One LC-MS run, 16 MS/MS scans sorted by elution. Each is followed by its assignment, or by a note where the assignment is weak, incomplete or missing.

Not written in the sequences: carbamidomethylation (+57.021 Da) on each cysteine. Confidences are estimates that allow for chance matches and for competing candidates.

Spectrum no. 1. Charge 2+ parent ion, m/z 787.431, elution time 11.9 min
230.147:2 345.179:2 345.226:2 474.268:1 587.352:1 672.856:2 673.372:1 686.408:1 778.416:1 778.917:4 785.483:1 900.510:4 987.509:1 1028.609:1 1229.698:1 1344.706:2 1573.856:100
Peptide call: TKDSNKDVVIEGLR
Reliability: 99%
Precursor neutral mass: 1572.847 Da
Ions assigned: {"b2": 230.147, "b3": 345.179, "y3": 345.226, "y4": 474.268, "y5": 587.352, "y12 2+": 672.856, "y6": 686.408, "precursor-H2O 2+": 778.416, "precursor-NH3 2+": 778.917, "y7": 785.483, "y8": 900.510, "b9": 987.509, "y9": 1028.609, "y11": 1229.698, "y12": 1344.706, "precursor": 1573.856}

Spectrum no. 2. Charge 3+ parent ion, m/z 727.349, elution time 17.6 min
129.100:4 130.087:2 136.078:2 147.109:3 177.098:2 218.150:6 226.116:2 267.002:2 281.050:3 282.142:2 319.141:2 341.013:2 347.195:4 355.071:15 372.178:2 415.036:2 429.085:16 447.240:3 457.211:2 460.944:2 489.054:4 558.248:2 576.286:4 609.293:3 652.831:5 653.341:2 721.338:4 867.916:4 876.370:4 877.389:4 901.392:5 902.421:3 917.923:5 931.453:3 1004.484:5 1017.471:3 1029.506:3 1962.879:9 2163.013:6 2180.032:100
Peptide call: KKEQNSENAEVSQSGTNMAK
Reliability: 55%
Precursor neutral mass: 2179.025 Da
Ions assigned: {"b2 2+": 129.100, "y1-NH3": 130.087, "y2": 218.150, "precursor-H2O 3+": 721.338, "y10-H2O": 1004.484, "b19 2+": 1017.471, "b9": 1029.506, "b18": 1962.879, "precursor": 2180.032}

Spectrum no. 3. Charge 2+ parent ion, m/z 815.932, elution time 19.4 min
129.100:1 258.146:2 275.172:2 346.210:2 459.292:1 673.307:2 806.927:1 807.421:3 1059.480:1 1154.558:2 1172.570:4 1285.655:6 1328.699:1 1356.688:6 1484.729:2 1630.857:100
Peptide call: (-17.03)-QFSGNRPTTSILAQK
Reliability: 90%
Precursor neutral mass: 1629.849 Da
Ions assigned: {"y2-NH3": 258.146, "y2": 275.172, "y3": 346.210, "y4": 459.292, "b6": 673.307, "precursor-H2O 2+": 806.927, "precursor-NH3 2+": 807.421, "b10": 1059.480, "b11-H2O": 1154.558, "b11": 1172.570, "b12": 1285.655, "a13": 1328.699, "b13": 1356.688, "b14": 1484.729, "precursor": 1630.857}

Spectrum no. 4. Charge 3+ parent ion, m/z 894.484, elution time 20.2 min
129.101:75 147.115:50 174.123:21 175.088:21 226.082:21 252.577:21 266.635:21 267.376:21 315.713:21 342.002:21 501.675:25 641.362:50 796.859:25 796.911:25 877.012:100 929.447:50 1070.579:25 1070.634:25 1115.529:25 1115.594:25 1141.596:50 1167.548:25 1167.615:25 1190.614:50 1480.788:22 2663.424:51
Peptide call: VGKDKVIVSTSSSLLHTPVDLDNEK
Reliability: 60%
Precursor neutral mass: 2680.430 Da
Ions assigned: {"a2": 129.101, "y1": 147.115, "b17 2+": 877.012, "y8": 929.447, "y21 2+": 1141.596, "y10": 1167.548, "y22-NH3 2+": 1190.614, "y13": 1480.788}

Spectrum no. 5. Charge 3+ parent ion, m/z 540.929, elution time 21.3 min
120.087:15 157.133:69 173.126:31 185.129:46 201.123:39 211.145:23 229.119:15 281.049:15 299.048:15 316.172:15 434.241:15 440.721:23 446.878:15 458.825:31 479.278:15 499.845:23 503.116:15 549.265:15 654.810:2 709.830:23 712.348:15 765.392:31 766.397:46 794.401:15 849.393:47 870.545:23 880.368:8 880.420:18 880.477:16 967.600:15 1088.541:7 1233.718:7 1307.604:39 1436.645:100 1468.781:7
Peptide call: ALEDIMVHYDGTTR
Reliability: 75%
Precursor neutral mass: 1619.765 Da
Ions assigned: {"a2": 157.133, "b2": 185.129, "int(DI-CO)": 201.123, "int(DI)": 229.119, "y4": 434.241, "y5": 549.265, "y12-H2O 2+": 709.830, "y7": 849.393, "y11": 1307.604, "y12": 1436.645}

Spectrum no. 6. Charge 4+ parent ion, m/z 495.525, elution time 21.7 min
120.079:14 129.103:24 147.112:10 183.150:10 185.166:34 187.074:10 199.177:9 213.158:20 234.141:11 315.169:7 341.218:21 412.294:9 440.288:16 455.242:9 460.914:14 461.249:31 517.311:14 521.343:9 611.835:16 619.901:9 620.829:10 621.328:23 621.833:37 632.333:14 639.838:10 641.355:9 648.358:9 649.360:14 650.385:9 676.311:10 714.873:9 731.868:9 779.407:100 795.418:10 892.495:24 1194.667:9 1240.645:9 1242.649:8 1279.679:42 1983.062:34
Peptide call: IINVIGEPIDERGPIESK
Reliability: 90%
Precursor neutral mass: 1978.071 Da
Ions assigned: {"y1-H2O": 129.103, "y1": 147.112, "a2": 199.177, "y2": 234.141, "b3": 341.218, "a4": 412.294, "b4": 440.288, "y11-H2O 2+": 611.835, "y11 2+": 620.829, "y11": 1240.645}

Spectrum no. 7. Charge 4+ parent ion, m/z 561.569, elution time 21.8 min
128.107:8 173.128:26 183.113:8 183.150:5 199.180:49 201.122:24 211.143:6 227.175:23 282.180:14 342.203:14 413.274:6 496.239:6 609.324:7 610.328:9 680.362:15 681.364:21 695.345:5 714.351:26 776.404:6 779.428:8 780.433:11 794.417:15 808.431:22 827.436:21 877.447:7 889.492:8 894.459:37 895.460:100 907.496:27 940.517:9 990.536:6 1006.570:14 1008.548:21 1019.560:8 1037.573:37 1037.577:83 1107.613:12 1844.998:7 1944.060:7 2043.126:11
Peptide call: VTVVGGHSGVTIVPLLSQTNHK
Reliability: 90%
Precursor neutral mass: 2242.247 Da
Ions assigned: {"a2": 173.128, "b2-H2O": 183.113, "b2": 201.122, "b3-H2O": 282.180, "int(VTIV)": 413.274, "y6": 714.351, "b9-H2O": 776.404, "b9": 794.417, "y7": 827.436, "y8": 940.517, "y9-H2O": 1019.560, "y9": 1037.573, "b12": 1107.613, "y18": 1844.998, "y19": 1944.060, "y20": 2043.126}
Looks chimeric with: LIDVAIDYAK (2+), giving b2 227.175, b3 342.203, y4 496.239, y5 609.324, y6 680.362, y7 779.428, y8 894.459

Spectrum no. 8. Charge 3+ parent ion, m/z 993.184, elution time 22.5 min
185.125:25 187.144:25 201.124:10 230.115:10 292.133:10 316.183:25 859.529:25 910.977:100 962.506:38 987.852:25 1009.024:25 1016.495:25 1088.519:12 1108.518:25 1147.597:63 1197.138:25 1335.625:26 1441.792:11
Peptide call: LSNGNVVSCLIPGEGHNLQEHHVVLVR
Reliability: 60%
Precursor neutral mass: 2976.530 Da
Ions assigned: {"b2": 201.124, "y7": 859.529, "y16 2+": 910.977, "y20 2+": 1147.597, "y21 2+": 1197.138}

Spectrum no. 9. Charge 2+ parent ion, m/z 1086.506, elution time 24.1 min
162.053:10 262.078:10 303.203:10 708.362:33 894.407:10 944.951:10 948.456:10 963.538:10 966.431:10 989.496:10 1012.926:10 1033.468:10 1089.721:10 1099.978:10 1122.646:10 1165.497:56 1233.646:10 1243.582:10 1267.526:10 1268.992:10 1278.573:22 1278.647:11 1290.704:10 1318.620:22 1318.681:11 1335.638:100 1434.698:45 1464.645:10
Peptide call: FTDCTIVGLNNNDYQIER
Reliability: 60%
Precursor neutral mass: 2170.997 Da
Ions assigned: {"y5": 708.362, "b8": 894.407, "b9-H2O": 989.496, "y8-H2O": 1033.468, "y11-NH3": 1318.620, "y11": 1335.638, "y12": 1434.698, "b13": 1464.645}

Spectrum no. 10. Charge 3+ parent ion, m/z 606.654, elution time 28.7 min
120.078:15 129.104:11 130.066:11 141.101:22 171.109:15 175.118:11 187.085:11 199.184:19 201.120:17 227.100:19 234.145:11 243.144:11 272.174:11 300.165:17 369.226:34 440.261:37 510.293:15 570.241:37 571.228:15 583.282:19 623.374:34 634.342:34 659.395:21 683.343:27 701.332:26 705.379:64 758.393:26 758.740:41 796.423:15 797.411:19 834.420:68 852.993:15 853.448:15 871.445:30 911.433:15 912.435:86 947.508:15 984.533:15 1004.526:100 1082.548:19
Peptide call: IDLSGNTIGIEASEALSK
Reliability: 90%
Precursor neutral mass: 1816.940 Da
Ions assigned: {"a2": 201.120, "y2": 234.145, "y6": 634.342, "b7-H2O": 683.343, "y7": 705.379, "b8-H2O": 796.423, "b8-NH3": 797.411, "y8": 834.420, "b9-H2O": 853.448, "b9": 871.445, "y9": 947.508, "b10": 984.533, "y10": 1004.526}

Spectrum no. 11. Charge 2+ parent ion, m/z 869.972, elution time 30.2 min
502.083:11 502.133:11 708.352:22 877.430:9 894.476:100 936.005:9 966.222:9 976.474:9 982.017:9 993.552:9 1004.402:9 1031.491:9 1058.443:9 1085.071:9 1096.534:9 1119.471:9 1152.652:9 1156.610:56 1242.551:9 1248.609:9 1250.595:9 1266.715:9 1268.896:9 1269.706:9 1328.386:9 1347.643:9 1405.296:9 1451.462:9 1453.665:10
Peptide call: LDQLIYVPLPDEPAR
Reliability: 90%
Precursor neutral mass: 1737.929 Da
Ions assigned: {"y8-NH3": 877.430, "y8": 894.476, "y9": 993.552, "b10": 1152.652, "y10": 1156.610, "y11": 1269.706}

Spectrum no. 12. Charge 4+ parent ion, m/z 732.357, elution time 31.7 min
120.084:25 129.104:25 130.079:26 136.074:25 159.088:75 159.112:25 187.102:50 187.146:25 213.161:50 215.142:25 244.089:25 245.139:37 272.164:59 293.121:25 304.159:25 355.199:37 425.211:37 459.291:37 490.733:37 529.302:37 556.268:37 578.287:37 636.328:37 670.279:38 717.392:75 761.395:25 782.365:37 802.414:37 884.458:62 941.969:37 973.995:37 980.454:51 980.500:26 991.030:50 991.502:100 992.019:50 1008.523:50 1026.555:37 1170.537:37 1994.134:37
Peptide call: SALTIQLVQSHFVDEYDPTIEDSYR
Reliability: 60%
Precursor neutral mass: 2925.399 Da
Ions assigned: {"imm(F)": 120.084, "imm(Y)": 136.074, "b3": 272.164, "b4-H2O": 355.199, "y3": 425.211, "y8 2+": 490.733, "b14-H2O 2+": 761.395, "y6": 782.365, "b17 2+": 973.995, "y8": 980.454}

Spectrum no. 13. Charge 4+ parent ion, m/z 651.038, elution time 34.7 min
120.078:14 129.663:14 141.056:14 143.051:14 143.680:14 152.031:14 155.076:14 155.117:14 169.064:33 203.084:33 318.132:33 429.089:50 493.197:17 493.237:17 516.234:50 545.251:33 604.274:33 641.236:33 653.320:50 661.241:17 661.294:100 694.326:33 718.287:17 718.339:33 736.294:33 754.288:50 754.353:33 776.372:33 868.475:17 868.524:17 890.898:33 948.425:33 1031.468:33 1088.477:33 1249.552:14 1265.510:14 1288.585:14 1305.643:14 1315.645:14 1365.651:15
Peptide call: TFEDFGGIVMANACGPCIGQWDR
Reliability: 60%
Precursor neutral mass: 2600.123 Da
Ions assigned: {"imm(F)": 120.078, "y8 2+": 516.234, "y4": 604.274, "y5": 661.294, "b7-H2O": 736.294, "b7": 754.288, "b9-H2O": 948.425, "y8": 1031.468, "y9": 1088.477, "b12-NH3": 1265.510}

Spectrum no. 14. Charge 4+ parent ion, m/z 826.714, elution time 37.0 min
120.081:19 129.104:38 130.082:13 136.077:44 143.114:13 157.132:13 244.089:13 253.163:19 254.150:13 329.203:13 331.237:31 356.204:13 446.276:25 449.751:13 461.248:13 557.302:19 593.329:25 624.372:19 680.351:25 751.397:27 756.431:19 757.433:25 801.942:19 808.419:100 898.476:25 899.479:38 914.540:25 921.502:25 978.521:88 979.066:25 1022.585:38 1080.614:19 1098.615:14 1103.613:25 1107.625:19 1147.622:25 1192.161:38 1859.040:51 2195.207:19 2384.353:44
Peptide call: AKIADSGLAALSYSQLLRPGVTLGLGASFDALK
Reliability: 90%
Precursor neutral mass: 3302.827 Da
Ions assigned: {"imm(F)": 120.081, "imm(Y)": 136.077, "int(PGV)": 254.150, "y3": 331.237, "b10 2+": 449.751, "y9 2+": 461.248, "y5": 593.329, "y6": 680.351, "y7": 751.397, "b8": 756.431, "y8": 808.419, "y18 2+": 914.540, "y9": 921.502, "y10": 978.521, "b12-H2O": 1080.614, "b12": 1098.615, "y21 2+": 1103.613, "b24 2+": 1192.161, "b18": 1859.040, "b22-H2O": 2195.207}

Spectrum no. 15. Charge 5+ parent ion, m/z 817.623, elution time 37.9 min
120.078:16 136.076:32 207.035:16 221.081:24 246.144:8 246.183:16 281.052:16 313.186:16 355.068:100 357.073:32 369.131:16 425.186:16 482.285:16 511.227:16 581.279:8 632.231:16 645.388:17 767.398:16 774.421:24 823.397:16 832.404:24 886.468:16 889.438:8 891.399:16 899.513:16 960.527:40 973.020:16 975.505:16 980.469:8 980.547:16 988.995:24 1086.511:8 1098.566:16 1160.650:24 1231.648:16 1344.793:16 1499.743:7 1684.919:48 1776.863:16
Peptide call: THYDDLQSKPFFPSLLSYM(+15.99)LSGPVLATVWEGKDVVK
Reliability: 90%
Precursor neutral mass: 4083.079 Da
Ions assigned: {"imm(F)": 120.078, "imm(Y)": 136.076, "y2": 246.183, "int(SKP)": 313.186, "int(LSYM(+15.99))": 511.227, "b5": 632.231, "y6": 645.388, "y7": 774.421, "b14-H2O 2+": 823.397, "b14 2+": 832.404, "y17 2+": 899.513, "y8": 960.527, "y18 2+": 973.020, "b26 3+": 975.505, "b17-NH3 2+": 980.469, "b17 2+": 988.995, "y10": 1160.650, "y11": 1231.648, "y16": 1684.919, "b15": 1776.863}

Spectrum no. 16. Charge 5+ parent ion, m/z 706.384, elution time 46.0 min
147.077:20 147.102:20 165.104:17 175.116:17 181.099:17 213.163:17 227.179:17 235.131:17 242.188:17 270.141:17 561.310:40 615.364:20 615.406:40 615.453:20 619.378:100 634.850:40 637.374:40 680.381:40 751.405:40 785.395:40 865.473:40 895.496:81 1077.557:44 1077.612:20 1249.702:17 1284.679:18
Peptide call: LPENLIANPDVVSTVEGADLLVFNIPHQFLPR
Reliability: 60%
Precursor neutral mass: 3526.884 Da
Ions assigned: {"y1": 175.116, "y9 2+": 561.310, "y10 2+": 634.850, "b6": 680.381, "b8": 865.473, "b10": 1077.557}

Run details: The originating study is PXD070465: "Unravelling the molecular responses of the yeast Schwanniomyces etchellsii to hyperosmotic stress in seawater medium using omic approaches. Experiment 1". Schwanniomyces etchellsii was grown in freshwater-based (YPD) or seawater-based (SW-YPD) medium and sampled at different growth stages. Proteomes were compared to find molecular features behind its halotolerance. Recorded for this sample: organism: Schwanniomyces etchellsii; strain: CECT 11406; material: yeast cells. The proteins underwent trypsin digestion. Spectra were acquired on TripleTOF 6600+.